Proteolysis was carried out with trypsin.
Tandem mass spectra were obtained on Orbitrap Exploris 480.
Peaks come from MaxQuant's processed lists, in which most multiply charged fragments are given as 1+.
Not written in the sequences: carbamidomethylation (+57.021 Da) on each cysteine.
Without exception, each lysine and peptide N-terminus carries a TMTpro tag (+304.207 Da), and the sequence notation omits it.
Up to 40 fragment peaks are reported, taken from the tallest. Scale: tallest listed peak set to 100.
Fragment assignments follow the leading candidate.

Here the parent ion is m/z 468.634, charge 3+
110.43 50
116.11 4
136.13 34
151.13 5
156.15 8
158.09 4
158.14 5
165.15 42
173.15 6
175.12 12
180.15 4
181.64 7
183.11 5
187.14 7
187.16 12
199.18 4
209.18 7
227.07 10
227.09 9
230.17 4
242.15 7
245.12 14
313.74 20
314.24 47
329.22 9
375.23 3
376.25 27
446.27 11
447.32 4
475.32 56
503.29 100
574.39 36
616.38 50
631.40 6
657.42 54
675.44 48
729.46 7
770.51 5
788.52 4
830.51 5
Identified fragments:
175.12,y1 +R
375.23,y3 +IS
446.27,y4 +A
503.29,y5 +G
616.38,y6 +I
729.46,y7 +L
830.51,y8 +T
376.25,b1 +A
475.32,b2 +V
574.39,b3 +V
675.44,b4 +T
788.52,b5 +L
158.09,y1-NH3
245.12,y2-NH3
657.42,b4-H2O
770.51,b5-H2O
447.32,a2
242.15,internal-IGA
Match: AVVTLIGAISR
Estimated confidence: near certain, 99%
Next best: none close
Modified residues: only the fixed ones; Molecular formula: C57[13C]7H115N15[15N]2O17; Intensity explained: 60%; Backbone bonds with an ion: 9 of 10; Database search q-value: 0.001; Measured neutral mass: 1402.880 Da